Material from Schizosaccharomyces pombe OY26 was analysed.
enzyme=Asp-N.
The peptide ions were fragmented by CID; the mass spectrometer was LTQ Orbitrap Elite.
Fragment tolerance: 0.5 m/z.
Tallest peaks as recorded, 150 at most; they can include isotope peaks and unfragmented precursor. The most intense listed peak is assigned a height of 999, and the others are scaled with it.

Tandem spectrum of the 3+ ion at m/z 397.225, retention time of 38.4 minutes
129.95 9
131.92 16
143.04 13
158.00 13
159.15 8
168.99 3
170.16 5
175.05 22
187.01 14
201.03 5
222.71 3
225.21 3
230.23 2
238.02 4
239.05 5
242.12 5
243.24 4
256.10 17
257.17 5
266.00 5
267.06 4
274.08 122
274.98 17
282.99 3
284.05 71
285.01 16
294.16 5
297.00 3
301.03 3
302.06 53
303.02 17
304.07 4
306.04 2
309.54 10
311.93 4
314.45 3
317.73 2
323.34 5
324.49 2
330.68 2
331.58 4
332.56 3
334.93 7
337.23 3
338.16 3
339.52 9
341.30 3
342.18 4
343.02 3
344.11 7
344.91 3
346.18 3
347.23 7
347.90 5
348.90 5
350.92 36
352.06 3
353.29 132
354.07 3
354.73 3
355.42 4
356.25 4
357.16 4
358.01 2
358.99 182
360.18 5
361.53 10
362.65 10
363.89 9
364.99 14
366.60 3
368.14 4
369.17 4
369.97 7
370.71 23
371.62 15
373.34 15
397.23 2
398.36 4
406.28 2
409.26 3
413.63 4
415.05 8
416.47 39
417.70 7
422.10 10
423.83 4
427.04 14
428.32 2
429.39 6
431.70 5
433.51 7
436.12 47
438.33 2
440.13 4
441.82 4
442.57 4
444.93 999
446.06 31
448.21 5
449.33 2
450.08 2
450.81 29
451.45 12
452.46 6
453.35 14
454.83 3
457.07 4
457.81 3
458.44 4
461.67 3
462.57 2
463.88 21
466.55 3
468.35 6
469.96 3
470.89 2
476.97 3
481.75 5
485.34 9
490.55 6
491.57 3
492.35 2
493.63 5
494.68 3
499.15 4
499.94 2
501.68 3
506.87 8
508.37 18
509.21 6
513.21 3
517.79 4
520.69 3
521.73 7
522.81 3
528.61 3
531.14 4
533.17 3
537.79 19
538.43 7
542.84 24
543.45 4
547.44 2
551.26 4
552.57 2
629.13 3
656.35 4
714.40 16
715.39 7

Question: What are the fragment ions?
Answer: 175.05 is y1; 274.08 is a2; 284.05 is b2-H2O; 350.92 is y5²⁺; 353.29 is y8-NH3³⁺; 358.99 is b3; 360.18 is b3 isotope; 416.47 is y6²⁺; 444.93 is y7²⁺

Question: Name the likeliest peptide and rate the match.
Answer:
- DWGMIKRKR, high, 99%

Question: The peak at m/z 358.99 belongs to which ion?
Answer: That's b3 at m/z 358.99, in other words the first 3 residues (DWG), charge 1+.